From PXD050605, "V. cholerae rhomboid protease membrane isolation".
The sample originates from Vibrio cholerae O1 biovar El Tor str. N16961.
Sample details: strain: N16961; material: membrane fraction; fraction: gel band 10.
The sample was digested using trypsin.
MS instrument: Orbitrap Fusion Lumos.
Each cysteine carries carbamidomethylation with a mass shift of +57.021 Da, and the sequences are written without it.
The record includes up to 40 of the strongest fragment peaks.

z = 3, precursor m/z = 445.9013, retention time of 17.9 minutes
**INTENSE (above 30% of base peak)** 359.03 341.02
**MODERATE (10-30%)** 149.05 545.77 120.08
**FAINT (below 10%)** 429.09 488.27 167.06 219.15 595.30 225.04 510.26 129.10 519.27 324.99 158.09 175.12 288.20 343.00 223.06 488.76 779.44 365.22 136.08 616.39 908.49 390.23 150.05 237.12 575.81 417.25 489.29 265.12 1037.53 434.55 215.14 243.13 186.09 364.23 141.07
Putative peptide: NAIEEYKAELR - 0.99
Mods: none
Chemical formula: C58H94N16O20
Theoretical neutral mass: 1334.6830 Da
Share of listed intensity explained: 12%
Protein match: Phosphoenolpyruvate-protein phosphotransferase (VC_0965, Q9KTD7)
Taxon: Vibrio cholerae
Measured neutral mass: 1334.682 Da
Stretches of unproven order: N1-A2, Y6-A8
What each peak is:
175.12,y1
288.20,y2
417.25,y3
779.44,y6
390.23,y6^2
908.49,y7
1037.53,y8
519.27,y8^2
575.81,y9^2
186.09,b2
510.26,y8-18^2
158.09,a2
136.08,Imm-Y